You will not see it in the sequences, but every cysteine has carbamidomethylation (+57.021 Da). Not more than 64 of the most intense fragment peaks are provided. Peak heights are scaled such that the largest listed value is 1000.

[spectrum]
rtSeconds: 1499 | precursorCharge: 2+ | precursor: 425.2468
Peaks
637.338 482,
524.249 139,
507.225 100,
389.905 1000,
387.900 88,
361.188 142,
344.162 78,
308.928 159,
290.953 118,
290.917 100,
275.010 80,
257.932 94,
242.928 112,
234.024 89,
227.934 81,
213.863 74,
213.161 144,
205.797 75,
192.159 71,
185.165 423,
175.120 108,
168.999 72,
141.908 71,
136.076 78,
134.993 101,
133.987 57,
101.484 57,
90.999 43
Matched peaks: y5 at 637.338, a2 at 185.165, b2 at 213.161, y3 at 361.188, y4 at 524.249, y1 at 175.120, y4-NH3 at 507.225, y3-NH3 at 344.162, Y immonium at 136.076
Best candidate: LVLYGER (confidence 95%)
Formula: C39H64N10O11 | From protein: Probable ATP-dependent RNA helicase DDX60 (DDX60, Q8IY21) | Measured neutral mass: 848.479 Da | Residues whose order the peaks leave open: L1-V2, G5-E6

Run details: Organisms in this study: Porphyromonas gingivalis and Homo sapiens. Conditions of this sample: extract: in-gel tryptic digest. Digestion protease: trypsin. Which instrument and fragmentation? Orbitrap Fusion Lumos and HCD.